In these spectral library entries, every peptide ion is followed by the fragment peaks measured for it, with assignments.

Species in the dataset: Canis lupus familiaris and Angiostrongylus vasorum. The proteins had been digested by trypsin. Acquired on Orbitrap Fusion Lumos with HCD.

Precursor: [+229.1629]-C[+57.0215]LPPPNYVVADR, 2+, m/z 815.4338
```text
136.075[0.065] Imm-Y
148.096[0.049]
175.118[0.218] y(1)
176.159[0.040]
178.276[0.120]
178.283[0.125]
230.169[0.231] whole tag
300.671[0.068]
349.198[0.043]
362.205[0.314] a(1)
375.166[0.044] internal-PNY
390.200[0.861] b(1)
406.208[0.058] internal-PPPN
412.275[0.048]
472.218[0.038] internal-PPNY
475.289[0.282] a(2)
503.284[0.425] b(2)
515.768[0.058] y(9)^2+
536.277[0.049]
541.275[0.041]
571.286[0.057] internal-PPNYV
600.336[0.041] b(3)
640.341[0.035]
668.338[0.046] internal-PPPNYV
670.355[0.036] internal-PPNYVV
767.408[0.057]
856.417[0.090]
908.483[0.104] b(6)
933.475[0.102] y(8)
953.470[0.137]
1013.500[0.071] y(9)-NH3
1030.528[0.280] y(9)
1110.554[0.112] y(10)-NH3
1127.581[1.000] y(10)
1240.664[0.168] y(11)
1400.693[0.120]
1471.730[0.089]
1472.729[0.248]
1474.741[0.142]
1475.737[0.150]
```
Conf.: 99%

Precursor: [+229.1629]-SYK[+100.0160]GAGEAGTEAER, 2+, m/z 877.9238
```text
148.096[0.441]
175.118[0.673] y(1)
178.278[0.911]
201.086[0.121] internal-EA
230.169[0.656] whole tag
287.134[0.133] y(2)-NH3
289.206[0.113] a(1)
317.201[0.401] b(1)
375.197[0.378] y(3)
452.268[0.151] a(2)
480.264[0.114] b(2)
497.290[0.115]
680.377[0.118] a(3)
708.374[0.300] b(3)
733.344[0.467] y(7)
765.395[0.284] b(4)
808.435[0.149] a(5)
827.912[1.000]
836.432[0.355] b(5)
855.907[0.119]
868.920[0.248] parent-H2O^2+
893.453[0.205] b(6)
919.409[0.115] y(9)
990.441[0.121] y(10)
994.501[0.121] a(7)
1022.497[0.340] b(7)
1047.467[0.462] y(11)
1093.532[0.145] b(8)
1150.552[0.126] b(9)
1275.580[0.133] y(12)
1380.638[0.129] b(11)
1497.700[0.220]
1499.704[0.221]
1525.668[0.209]
1579.682[0.165]
1582.702[0.147]
1596.706[0.409]
1597.705[0.579]
1599.720[0.520]
1600.714[0.646]
```
Conf.: 90%